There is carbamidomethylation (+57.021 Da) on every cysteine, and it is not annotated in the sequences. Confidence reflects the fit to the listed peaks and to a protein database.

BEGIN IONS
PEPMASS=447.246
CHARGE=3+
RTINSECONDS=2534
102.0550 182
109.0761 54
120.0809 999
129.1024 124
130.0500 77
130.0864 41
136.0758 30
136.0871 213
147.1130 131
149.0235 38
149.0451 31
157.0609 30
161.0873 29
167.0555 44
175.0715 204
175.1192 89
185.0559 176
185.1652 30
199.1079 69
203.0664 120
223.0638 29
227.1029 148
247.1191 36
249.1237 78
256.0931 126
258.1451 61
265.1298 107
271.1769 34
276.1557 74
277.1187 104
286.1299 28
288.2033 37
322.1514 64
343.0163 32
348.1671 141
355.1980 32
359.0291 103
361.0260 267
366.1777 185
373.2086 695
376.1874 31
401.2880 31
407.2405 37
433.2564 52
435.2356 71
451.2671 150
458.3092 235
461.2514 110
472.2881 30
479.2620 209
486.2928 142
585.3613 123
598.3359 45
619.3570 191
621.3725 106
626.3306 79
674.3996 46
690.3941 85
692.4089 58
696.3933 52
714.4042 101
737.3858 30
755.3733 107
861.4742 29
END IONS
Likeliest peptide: [+26.0157]-HTTIFEVLPEK
Estimated confidence: 0.90
PTMs: an acetaldehyde adduct on the N-terminus
Measured neutral mass: 1338.716 Da
Assignments: {"immonium E": 102.0550, "immonium F": 120.0809, "y1-H2O+": 129.1024, "y1-NH3+": 130.0864, "a1+": 136.0871, "y1+": 147.1130, "int. PE-CO": 199.1079, "int. PE": 227.1029, "b2-H2O+": 247.1191, "int. FE-CO": 249.1237, "y2-H2O+": 258.1451, "b2+": 265.1298, "y2+": 276.1557, "int. FE": 277.1187, "b3-H2O+": 348.1671, "y3-H2O+": 355.1980, "b3+": 366.1777, "y3+": 373.2086, "int. FEV": 376.1874, "a4+": 451.2671, "b4-H2O+": 461.2514, "b4+": 479.2620, "y4+": 486.2928, "y5+": 585.3613, "a5+": 598.3359, "b5+": 626.3306, "y6-H2O+": 696.3933, "y6+": 714.4042, "b6+": 755.3733, "y7+": 861.4742}

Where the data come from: The biological source of the sample is Mus musculus. Sample details: material: blood plasma. Peptides were generated by digestion with trypsin. The fragments were produced by HCD.